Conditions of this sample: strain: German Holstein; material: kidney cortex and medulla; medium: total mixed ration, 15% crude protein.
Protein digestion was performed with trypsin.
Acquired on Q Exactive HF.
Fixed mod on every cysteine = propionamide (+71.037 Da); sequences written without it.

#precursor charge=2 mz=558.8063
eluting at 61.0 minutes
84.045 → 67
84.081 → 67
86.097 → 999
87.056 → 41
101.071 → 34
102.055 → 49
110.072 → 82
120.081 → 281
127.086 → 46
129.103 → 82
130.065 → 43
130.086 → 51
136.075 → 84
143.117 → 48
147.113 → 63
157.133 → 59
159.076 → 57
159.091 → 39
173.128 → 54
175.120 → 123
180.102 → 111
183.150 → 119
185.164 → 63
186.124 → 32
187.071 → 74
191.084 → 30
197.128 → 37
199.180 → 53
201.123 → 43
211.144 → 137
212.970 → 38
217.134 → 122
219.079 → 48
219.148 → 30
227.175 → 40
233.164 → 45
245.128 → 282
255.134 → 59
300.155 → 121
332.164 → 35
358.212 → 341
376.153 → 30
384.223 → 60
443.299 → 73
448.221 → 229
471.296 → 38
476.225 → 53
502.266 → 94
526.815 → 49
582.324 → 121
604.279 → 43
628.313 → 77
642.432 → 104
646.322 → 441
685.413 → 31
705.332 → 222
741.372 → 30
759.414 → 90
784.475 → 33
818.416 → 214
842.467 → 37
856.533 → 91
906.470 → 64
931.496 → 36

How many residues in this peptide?
10 residues in total.

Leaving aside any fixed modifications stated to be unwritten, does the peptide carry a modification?
Yes, it is modified: oxidation on M8.

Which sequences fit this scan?
- LPFLPTPM[Oxidation]GK (prob. 90%)

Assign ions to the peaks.
147.113 -> y1 | 448.221 -> y4 | 646.322 -> y6 | 906.470 -> y8 | 502.266 -> y9++ | 211.144 -> b2 | 358.212 -> b3 | 471.296 -> b4 | 129.103 -> y1-H2O | 130.086 -> y1-NH3 | 186.124 -> y2-H2O | 384.223 -> y4-CH4SO | 582.324 -> y6-CH4SO | 628.313 -> y6-H2O | 183.150 -> a2 | 443.299 -> a4 | 217.134 -> internal-PF-CO | 245.128 -> internal-PF | 84.081 -> K-NH3 immonium | 86.097 -> L/I immonium | 120.081 -> F immonium

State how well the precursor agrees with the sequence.
The computed m/z is 558.8097; the error is therefore -6.1 ppm.

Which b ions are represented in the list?
b2, b3 and b4.

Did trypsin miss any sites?
Missed sites: 0.